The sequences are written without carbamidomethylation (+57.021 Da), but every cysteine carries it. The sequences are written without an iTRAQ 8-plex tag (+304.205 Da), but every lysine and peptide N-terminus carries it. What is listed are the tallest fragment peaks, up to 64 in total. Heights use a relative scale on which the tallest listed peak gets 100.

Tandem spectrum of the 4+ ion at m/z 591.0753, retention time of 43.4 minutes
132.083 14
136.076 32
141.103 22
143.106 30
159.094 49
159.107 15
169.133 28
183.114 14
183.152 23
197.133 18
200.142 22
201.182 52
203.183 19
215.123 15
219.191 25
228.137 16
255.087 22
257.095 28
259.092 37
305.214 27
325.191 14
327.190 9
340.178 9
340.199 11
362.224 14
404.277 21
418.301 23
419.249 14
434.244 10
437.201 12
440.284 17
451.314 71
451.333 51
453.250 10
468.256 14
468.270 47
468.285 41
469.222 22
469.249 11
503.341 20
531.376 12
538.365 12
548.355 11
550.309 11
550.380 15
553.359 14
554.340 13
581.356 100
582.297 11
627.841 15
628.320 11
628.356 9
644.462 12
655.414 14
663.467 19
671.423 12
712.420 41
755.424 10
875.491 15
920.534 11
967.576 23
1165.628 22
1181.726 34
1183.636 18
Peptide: YIPIEEIPVQYGGFK - 99%
Chemical formula: C99[13C]14H173N23[15N]2O29 | Precursor mass error: -22.0 ppm | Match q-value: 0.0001
Explained peaks:
581.356 → b2
451.314 → y1
468.270 → b1
712.420 → y4
136.076 → Imm-Y
440.284 → a1
875.491 → y5
655.414 → y3
553.359 → a2
920.534 → b5

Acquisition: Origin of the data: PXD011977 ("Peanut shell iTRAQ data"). Source species: Arachis hypogaea. Sample details: run type: fraction series; material: shell; extract: high-pH reversed-phase peptide fraction; itraq channels: mixed treatment conditions. Cleavage enzyme: trypsin. These spectra were measured on TripleTOF 5600.